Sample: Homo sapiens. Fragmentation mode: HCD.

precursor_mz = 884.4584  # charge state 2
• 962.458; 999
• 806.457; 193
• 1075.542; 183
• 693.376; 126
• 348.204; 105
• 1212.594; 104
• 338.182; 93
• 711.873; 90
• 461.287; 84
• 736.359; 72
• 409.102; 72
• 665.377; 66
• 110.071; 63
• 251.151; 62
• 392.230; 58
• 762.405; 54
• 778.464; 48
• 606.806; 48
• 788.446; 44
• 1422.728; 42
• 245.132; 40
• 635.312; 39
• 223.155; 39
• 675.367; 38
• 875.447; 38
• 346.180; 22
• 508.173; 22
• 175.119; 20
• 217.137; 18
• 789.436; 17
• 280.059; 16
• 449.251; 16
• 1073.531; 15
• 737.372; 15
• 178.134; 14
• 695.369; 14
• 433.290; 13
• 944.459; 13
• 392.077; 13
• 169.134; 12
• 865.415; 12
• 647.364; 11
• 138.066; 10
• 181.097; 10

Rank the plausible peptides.
1. LMTPLHIPETPAEYR	99%

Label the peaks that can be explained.
110.07,H immonium
175.12,y1
217.14,a2
223.16,internal LH-CO
245.13,b2
251.15,internal LH
338.18,y2
346.18,b3
348.20,internal PLH
449.25,internal TPLH
461.29,internal PLHI
606.81,y10++
635.31,y5
665.38,a6
675.37,b6-H2O
693.38,b6
711.87,y12++
736.36,y6
762.41,y13++
778.46,a7
788.45,b7-H2O
806.46,b7
865.42,y7
875.45,precursor-H2O++
944.46,y8-H2O
962.46,y8
1075.54,y9
1212.59,y10
1422.73,y12

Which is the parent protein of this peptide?
Putative nuclease HARBI1 (HARBI1, Q96MB7), residues 234 to 248.